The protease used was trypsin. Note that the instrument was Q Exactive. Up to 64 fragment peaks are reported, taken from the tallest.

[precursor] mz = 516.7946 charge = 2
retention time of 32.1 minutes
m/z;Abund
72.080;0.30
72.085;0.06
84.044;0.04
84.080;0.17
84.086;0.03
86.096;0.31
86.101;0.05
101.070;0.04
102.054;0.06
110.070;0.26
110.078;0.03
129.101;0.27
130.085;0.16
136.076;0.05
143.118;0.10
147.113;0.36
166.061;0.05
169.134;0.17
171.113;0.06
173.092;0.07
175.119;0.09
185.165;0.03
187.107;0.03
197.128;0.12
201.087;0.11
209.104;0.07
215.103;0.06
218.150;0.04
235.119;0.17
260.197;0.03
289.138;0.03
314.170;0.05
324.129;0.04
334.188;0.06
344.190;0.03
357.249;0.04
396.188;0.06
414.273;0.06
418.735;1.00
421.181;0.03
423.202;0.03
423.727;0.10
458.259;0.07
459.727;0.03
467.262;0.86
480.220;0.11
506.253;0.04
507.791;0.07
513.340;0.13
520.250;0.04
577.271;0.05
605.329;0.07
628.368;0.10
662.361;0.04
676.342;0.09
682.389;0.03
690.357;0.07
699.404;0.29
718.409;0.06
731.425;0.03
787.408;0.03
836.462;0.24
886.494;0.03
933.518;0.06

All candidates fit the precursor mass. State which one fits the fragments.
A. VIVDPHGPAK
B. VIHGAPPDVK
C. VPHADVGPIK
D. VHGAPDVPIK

Candidate C.

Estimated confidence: almost certain, 99%
Peak annotations:
147.113 y1
260.197 y2
357.249 y3
414.273 y4
513.340 y5
628.368 y6
699.404 y7
836.462 y8
418.735 y8^2
933.518 y9
467.262 y9^2
197.128 b2
334.188 b3
520.250 b5
676.342 b7
129.101 y1-H2O
130.085 y1-NH3
458.259 y9-H2O^2
169.134 a2
507.791 prec-H2O^2
187.107 int DV-CO
209.104 int HA
215.103 int DV
235.119 int PH
324.129 int HAD
421.181 int PHAD
577.271 int PHADVG
72.080 V immonium
84.080 K-NH3 immonium
86.096 L/I immonium
110.070 H immonium